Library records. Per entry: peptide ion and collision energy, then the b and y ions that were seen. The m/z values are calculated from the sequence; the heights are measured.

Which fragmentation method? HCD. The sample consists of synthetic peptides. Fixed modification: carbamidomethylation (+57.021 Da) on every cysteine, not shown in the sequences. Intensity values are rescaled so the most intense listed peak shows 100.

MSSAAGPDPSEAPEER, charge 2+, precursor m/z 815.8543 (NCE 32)
	175.119   5 [y1]
	219.080   5 [b2]
	304.162   8 [y2]
	306.112   4 [b3]
	377.149   5 [b4]
	448.186   3 [b5]
	457.714   14 [y8^2]
	505.208   2 [b6]
	530.257   21 [y4]
	563.754   6 [y10^2]
	592.265   7 [y11^2]
	601.294   19 [y5]
	627.784   3 [y12^2]
	663.302   1 [y13^2]
	717.287   1 [b8]
	730.337   4 [y6]
	817.369   5 [y7]
	914.421   100 [y8]
	1029.448   5 [y9]
	1126.501   26 [y10]
	1183.523   38 [y11]
	1254.560   14 [y12]
	1325.597   2 [y13]
	1412.629   1 [y14]

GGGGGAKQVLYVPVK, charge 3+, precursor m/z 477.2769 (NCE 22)
	115.050   11 [b2]
	147.113   4 [y1]
	172.072   5 [b3]
	221.655   1 [y4^2]
	229.093   3 [b4]
	286.115   1 [b5]
	303.186   6 [y5^2]
	307.156   19 [b8^2]
	343.234   47 [y3]
	356.690   22 [b9^2]
	357.152   3 [b6]
	359.729   15 [y6^2]
	409.263   3 [y7^2]
	413.233   11 [b10^2]
	442.302   20 [y4]
	485.247   8 [b7]
	494.764   4 [b11^2]
	537.340   3 [y9^2]
	544.298   2 [b12^2]
	572.858   3 [y10^2]
	601.369   12 [y11^2]
	605.366   100 [y5]
	613.305   39 [b8]
	629.880   20 [y12^2]
	658.390   45 [y13^2]
	712.374   48 [b9]
	718.450   45 [y6]
	817.518   8 [y7]
	825.458   7 [b10]
	988.521   2 [b11]

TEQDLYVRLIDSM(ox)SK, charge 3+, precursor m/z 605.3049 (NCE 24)
	231.098   24 [b2]
	359.156   3 [b3]
	468.212   6 [y4]
	474.183   3 [b4]
	483.258   4 [y8^2]
	532.792   7 [y9^2]
	559.796   1 [b9^2]
	583.239   4 [y5]
	587.267   2 [b5]
	614.324   13 [y10^2]
	670.866   11 [y11^2]
	728.379   31 [y12^2]
	792.409   100 [y13^2]
	856.930   6 [y14^2]

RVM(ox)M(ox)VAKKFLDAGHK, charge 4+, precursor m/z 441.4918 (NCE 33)
	142.589   1 [y2^2]
	147.113   72 [y1]
	171.100   3 [y3^2]
	202.110   74 [b3^2]
	206.619   22 [y4^2]
	214.119   2 [y6^3]
	256.177   63 [b2]
	264.132   7 [y5^2]
	275.627   48 [b4^2]
	284.172   29 [y2]
	320.674   44 [y6^2]
	341.193   37 [y3]
	348.538   2 [y9^3]
	360.680   2 [b6^2]
	372.217   7 [y10^3]
	375.209   4 [b9^3]
	403.212   100 [b3]
	405.240   50 [y11^3]
	412.230   82 [y4]
	412.903   5 [b10^3]
	451.246   7 [b11^3]
	458.256   37 [y8^2]
	488.775   12 [b8^2]
	522.303   24 [y9^2]
	527.257   95 [y5]
	539.618   7 [b14^3]
	550.248   35 [b4]
	557.822   44 [y10^2]
	562.309   18 [b9^2]
	607.356   12 [y11^2]
	618.851   4 [b10^2]
	640.341   47 [y6]
	649.316   10 [b5]
	740.394   7 [b13^2]
	787.410   34 [y7]
	848.448   6 [b7]
	915.505   27 [y8]

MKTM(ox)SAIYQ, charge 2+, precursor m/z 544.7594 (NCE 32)
	147.076   79 [y1]
	260.143   5 [b2]
	310.140   17 [y2]
	333.651   9 [b6^2]
	390.193   8 [b7^2]
	508.226   4 [b4]
	595.258   4 [b5]
	666.295   36 [b6]
	779.379   100 [b7]
	829.376   31 [y7]
	942.442   57 [b8]

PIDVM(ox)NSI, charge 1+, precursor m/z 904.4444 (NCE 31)
	211.144   13 [b2]
	219.134   3 [y2]
	326.171   100 [b3]
	333.177   4 [y3]
	425.239   52 [b4]
	480.212   17 [y4]
	572.275   33 [b5]
	579.281   3 [y5]
	686.318   10 [b6]
	773.350   11 [b7]

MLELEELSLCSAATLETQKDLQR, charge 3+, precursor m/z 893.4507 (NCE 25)
	175.119   8 [y1]
	245.132   36 [b2]
	374.174   44 [b3]
	487.258   8 [b4]
	616.301   12 [b5]
	730.889   8 [y13^2]
	745.344   16 [b6]
	810.904   24 [y14^2]
	858.428   20 [b7]
	867.446   44 [y15^2]
	910.962   100 [y16^2]
	945.460   8 [b8]
	967.504   40 [y17^2]
	1017.532   8 [y8]
	1032.026   60 [y18^2]
	1096.547   68 [y19^2]
	1132.045   4 [b20^2]
	1153.089   44 [y20^2]
	1217.610   48 [y21^2]
	1218.574   36 [b10]